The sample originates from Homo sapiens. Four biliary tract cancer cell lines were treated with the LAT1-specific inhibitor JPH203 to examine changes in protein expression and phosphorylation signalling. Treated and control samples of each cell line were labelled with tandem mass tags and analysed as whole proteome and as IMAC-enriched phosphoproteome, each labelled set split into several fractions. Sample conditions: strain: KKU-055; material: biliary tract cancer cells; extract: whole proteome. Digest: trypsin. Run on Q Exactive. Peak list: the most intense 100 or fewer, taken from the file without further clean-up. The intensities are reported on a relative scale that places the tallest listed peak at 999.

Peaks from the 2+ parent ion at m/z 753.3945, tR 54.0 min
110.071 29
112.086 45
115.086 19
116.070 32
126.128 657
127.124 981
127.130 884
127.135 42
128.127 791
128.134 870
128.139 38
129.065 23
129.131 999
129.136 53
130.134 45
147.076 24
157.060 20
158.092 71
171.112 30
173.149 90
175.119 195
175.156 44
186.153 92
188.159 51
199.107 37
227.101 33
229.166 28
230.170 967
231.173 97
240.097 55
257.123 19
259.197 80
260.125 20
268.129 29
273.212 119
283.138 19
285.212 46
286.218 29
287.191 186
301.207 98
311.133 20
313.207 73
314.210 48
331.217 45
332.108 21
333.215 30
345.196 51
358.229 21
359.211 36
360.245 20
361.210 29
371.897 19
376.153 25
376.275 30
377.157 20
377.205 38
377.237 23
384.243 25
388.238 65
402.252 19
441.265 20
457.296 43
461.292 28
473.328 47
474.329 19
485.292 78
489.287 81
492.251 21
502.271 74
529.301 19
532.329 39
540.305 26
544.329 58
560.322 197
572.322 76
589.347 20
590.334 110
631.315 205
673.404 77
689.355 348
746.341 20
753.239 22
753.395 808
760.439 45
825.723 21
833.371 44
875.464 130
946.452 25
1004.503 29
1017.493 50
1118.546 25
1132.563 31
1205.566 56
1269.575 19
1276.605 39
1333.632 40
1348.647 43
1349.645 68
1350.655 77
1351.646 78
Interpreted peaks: y1 +R = 175.119, y4 +QQA = 502.271, y5 +E = 631.315, y6 +N[Deamidated] = 746.341, y7 +S = 833.371, y8 +L = 946.452, y9 +A = 1017.493, y10 +T = 1118.546, y11 +S = 1205.566, b1 +[TMT6plex]-A = 301.207, b2 +S = 388.238, b3 +T = 489.287, b4 +A = 560.322, b5 +L = 673.404, b6 +S = 760.439, b7 +N[Deamidated] = 875.464, b8 +E = 1004.503, b9 +Q = 1132.563, y1-NH3 = 158.092, a1 = 273.212, a2 = 360.245, a3 = 461.292, a4 = 532.329, int(STA) = 260.125, int(SN[Deamidated]E) = 332.108, immonium R-NH3 = 112.086, whole tag = 230.170, reporter = 126.128, reporter = 127.124, reporter = 127.130, reporter = 127.135, reporter = 128.127, reporter = 128.134, reporter = 128.139, reporter = 129.131, reporter = 129.136, reporter = 130.134, whole tag iso1 = 231.173
First choice: [TMT6plex]-ASTALSN[Deamidated]EQQAR
Certainty: very strong, 99%
Modified residues: a TMT 6/10/11-plex tag on the N-terminus and deamidation on N7 | Formula: C58[13C]4H105N18[15N]O24 | Calculated mass: 1504.7684 Da | Error: +4.0 ppm | Share of listed intensity explained: 69% | Bonds covered: 10 of 11 | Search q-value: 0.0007 | Protein: Nucleoprotein TPR (TPR, P12270) | Measured neutral mass: 1504.774 Da | Order not fixed by the main ion series: Q10-A11